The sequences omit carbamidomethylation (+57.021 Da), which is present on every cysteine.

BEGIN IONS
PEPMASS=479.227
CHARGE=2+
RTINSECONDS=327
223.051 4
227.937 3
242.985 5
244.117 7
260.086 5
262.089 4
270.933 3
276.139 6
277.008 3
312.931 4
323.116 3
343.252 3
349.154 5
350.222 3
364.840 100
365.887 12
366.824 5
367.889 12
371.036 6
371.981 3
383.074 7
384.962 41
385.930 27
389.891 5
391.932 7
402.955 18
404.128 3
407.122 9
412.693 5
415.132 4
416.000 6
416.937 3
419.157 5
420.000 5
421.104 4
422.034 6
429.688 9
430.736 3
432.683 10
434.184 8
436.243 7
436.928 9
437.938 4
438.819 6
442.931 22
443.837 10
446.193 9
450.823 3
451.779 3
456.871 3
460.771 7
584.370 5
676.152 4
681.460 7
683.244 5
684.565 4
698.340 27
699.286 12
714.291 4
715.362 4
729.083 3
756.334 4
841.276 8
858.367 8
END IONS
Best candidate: VCNNPEPK
Confidence: 0.90
Mods: only the fixed ones
Elemental formula: C39H64N12O14S
Backbone bonds with an ion: 3 of 7
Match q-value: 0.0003
Protein: Semaphorin-5A (SEMA5A, Q13591)
Species: Homo sapiens
What each peak is: 698.34 -> y6, 858.37 -> y7, 429.69 -> y7^2, 714.29 -> b6

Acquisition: Source organism: Homo sapiens. The sample: strain: endometrial stromal cells from menstrual blood; material: conditioned medium (secretome); treatment: sublethal H2O2 oxidative stress (senescent); time: 7 days after oxidative stress; medium: serum-free DMEM/F12, 16 h conditioning. Digest: trypsin. Instrument used: LTQ Orbitrap Velos.